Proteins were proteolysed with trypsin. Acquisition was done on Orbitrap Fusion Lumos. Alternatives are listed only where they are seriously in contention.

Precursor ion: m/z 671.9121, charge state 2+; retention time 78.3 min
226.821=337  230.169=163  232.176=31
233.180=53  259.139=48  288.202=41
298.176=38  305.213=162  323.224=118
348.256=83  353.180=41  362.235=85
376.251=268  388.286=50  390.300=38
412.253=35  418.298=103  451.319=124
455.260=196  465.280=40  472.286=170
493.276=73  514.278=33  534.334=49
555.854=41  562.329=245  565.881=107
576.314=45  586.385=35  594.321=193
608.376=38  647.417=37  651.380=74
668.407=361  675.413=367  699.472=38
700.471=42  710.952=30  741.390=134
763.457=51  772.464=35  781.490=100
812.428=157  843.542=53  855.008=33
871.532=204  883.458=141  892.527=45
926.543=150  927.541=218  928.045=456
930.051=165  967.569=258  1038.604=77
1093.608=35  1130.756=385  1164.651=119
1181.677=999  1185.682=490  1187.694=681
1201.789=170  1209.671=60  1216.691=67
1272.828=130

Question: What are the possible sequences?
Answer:
- [TMTpro]-AWLPVPVTR, probability 0.99

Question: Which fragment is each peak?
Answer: [(472.286, "y(4)"), (668.407, "y(6)"), (781.490, "y(7)"), (967.569, "y(8)"), (376.251, "b(1)"), (562.329, "b(2)"), (675.413, "b(3)"), (772.464, "b(4)"), (871.532, "b(5)"), (259.139, "y(2)-NH3"), (455.260, "y(4)-NH3"), (651.380, "y(6)-NH3"), (348.256, "a(1)"), (534.334, "a(2)"), (647.417, "a(3)"), (843.542, "a(5)"), (298.176, "internal PVT"), (305.213, "cleaved tag")]

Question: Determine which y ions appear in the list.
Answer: y4, y6, y7 and y8.

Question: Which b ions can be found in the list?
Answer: b1, b2, b3, b4 and b5.

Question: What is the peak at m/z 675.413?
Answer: mz=675.413; ion=b(3); description=the first 3 residues (AWL), charge 1+

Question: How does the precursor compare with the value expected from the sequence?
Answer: Taking 671.9119 as the calculated m/z, the error equals +0.2 ppm.